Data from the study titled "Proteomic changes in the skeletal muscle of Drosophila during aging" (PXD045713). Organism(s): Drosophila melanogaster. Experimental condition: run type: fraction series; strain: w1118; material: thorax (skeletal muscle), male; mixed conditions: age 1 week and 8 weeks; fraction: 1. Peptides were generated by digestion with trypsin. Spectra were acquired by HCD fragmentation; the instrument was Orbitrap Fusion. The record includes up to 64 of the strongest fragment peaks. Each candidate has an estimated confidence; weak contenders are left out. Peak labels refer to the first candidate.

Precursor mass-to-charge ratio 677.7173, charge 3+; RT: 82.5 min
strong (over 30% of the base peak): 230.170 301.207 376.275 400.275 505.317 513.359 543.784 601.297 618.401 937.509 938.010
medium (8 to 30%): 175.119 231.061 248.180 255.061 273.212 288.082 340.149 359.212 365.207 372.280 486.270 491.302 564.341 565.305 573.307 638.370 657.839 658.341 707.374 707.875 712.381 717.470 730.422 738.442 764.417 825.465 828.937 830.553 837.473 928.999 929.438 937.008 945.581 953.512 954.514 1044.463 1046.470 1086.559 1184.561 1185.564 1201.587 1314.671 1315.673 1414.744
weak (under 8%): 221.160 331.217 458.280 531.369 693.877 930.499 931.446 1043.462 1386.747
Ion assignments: 376.275 = y1+; 505.317 = y2+; 618.401 = y3+; 717.470 = y4+; 830.553 = y5+; 945.581 = y6+; 359.212 = b1+; 458.280 = b2+; 573.307 = b3+; 365.207 = b4++; 486.270 = b6++; 1086.559 = b7+; 543.784 = b7++; 1201.587 = b8+; 601.297 = b8++; 1314.671 = b9+; 657.839 = b9++; 707.374 = b10++; 712.381 = b4-NH3+; 825.465 = b5-NH3+; 954.514 = b6-NH3+; 1184.561 = b8-NH3+; 331.217 = a1+; 231.061 = internal DD; 230.170 = tag ion; 658.341 = b9++ 13C; 707.875 = b10++ 13C; 1185.564 = b8-NH3+ 13C; 1315.673 = b9+ 13C
Putative IDs:
  (tmt)-EVDRLEDDLVLEK(tmt) (confident)
PTMs: a TMT 6/10/11-plex tag on the N-terminus and a TMT 6/10/11-plex tag on K13
Calculated monoisotopic mass: 2030.1301 Da
Bond coverage: 11 of 12
Taxon: Drosophila melanogaster
Precursor neutral mass: 2030.130 Da
Order taken from the database: L5-E6